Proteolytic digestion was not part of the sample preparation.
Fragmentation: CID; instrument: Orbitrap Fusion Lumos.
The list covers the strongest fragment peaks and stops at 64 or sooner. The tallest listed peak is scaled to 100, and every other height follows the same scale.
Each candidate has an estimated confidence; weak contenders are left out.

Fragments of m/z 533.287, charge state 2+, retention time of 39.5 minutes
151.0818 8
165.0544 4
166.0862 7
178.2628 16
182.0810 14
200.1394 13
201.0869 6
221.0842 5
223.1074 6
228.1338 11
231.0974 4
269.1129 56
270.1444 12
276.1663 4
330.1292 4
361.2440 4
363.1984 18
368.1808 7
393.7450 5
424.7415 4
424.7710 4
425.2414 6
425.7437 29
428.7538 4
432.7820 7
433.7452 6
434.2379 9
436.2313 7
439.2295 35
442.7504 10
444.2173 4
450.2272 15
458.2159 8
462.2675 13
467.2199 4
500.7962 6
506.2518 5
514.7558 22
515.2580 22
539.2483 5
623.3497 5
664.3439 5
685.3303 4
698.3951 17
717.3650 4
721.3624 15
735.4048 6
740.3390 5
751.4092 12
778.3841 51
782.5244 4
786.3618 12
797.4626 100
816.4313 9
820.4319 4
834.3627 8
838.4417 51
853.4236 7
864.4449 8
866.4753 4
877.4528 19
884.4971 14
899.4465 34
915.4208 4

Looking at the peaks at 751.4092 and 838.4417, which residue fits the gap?
Peak-to-peak difference 87.0325; matches serine (S), residue mass 87.0320.

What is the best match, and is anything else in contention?
NLSQRVVSY (confidence 99%)

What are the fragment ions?
y(1) at 182.08, a(2) at 200.14, b(2) at 228.13, y(2) at 269.11, y(3) at 368.18, b(8)-H2O²⁺ at 433.75, b(8)-NH3²⁺ at 434.24, b(8)²⁺ at 442.75, y(5) at 623.35, b(6) at 698.40, y(6) at 751.41, b(7) at 797.46, y(7)-H2O at 820.43, y(7) at 838.44, b(8)-H2O at 866.48, b(8) at 884.50
Likely also present: AEEAEKQLF, charge 2, m/z 532.77; its peaks: y(1) at 166.09, b(2) at 201.09, b(3) at 330.13, y(6) at 735.40, b(7) at 786.36, y(7) at 864.44, b(8) at 899.45